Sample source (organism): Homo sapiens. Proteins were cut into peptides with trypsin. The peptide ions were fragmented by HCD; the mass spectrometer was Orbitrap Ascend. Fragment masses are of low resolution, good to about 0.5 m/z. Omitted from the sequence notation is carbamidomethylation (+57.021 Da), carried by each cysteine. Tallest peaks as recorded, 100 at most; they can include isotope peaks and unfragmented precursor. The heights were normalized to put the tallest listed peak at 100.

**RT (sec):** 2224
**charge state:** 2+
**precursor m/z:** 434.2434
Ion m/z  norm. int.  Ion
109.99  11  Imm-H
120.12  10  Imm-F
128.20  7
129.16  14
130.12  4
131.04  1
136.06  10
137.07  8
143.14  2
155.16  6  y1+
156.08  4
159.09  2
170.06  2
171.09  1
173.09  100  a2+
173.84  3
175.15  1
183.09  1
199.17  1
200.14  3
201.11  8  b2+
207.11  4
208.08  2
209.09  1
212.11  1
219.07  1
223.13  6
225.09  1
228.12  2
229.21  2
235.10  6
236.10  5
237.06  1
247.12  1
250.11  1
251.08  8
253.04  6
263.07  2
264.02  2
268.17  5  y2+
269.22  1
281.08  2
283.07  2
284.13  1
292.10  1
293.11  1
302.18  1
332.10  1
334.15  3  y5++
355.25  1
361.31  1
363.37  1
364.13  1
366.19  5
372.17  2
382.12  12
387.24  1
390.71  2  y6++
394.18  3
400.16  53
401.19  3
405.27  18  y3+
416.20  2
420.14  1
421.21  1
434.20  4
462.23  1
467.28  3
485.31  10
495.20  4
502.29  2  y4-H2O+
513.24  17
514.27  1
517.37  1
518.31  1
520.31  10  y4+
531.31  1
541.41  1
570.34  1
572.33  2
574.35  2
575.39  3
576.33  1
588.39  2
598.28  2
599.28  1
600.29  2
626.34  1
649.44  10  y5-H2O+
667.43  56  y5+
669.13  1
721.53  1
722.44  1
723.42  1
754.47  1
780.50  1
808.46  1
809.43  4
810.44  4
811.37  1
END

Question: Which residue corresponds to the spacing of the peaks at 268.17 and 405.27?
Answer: Gap: 137.10 | Match: histidine (H) | Residue mass: 137.06

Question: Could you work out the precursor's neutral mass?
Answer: Result 866.472 Da; calc: (m/z − 1.00728) × 2.

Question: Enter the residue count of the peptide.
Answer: Length: 7 residues.

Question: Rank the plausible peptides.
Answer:
1) SIFDHIK(+8) (prob. 99%)

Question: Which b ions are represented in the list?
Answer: b2.

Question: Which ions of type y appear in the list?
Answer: y1, y2, y3, y4, y5 and y6.

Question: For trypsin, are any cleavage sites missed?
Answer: None.

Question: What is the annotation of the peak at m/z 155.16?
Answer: m/z 155.16: y1+, the last residue (K), charge 1+.